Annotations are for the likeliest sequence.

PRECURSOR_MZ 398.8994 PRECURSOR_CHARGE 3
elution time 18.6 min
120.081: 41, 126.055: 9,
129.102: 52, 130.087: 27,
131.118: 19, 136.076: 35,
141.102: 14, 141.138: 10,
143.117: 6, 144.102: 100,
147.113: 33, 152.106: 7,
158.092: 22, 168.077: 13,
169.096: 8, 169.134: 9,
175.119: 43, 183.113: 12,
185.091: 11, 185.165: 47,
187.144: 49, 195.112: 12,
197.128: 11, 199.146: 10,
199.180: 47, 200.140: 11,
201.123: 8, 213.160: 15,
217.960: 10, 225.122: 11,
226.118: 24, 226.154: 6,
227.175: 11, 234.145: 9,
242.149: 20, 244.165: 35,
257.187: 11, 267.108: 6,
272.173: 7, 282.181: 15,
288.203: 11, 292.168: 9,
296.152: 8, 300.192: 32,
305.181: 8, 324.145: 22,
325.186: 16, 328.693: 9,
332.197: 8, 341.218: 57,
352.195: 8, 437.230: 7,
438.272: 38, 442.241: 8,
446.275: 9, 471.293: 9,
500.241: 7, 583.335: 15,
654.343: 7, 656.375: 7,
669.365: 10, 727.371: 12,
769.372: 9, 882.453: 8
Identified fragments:
129.102: y1-H2O+
185.165: a2+
438.272: y3+
136.076: imm Y
147.113: y1+
130.087: y1-NH3+
213.160: b2+
769.372: y6+
882.453: y7+
654.343: y5+
Top hit: VLVLDTDYKK via the M+1 peak
Probability correct: 0.90
Also possible: none close
Modifications: none | Chemical formula: C55H92N12O17 | Calculated monoisotopic mass: 1192.6703 Da | Intensity explained: 23% | Backbone bonds with an ion: 6 of 9 | Observed mass: 1193.676 Da (M+1 peak)

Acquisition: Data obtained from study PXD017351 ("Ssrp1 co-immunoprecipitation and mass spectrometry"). The origin of the sample is Mus musculus. Experimental condition: strain: E14 embryonic stem cells; material: cells; treatment: control: 3HA tag only (empty pCAG-3HA); extract: anti-HA immunoprecipitation. Protease used: trypsin. Data were collected with HCD fragmentation on Q Exactive.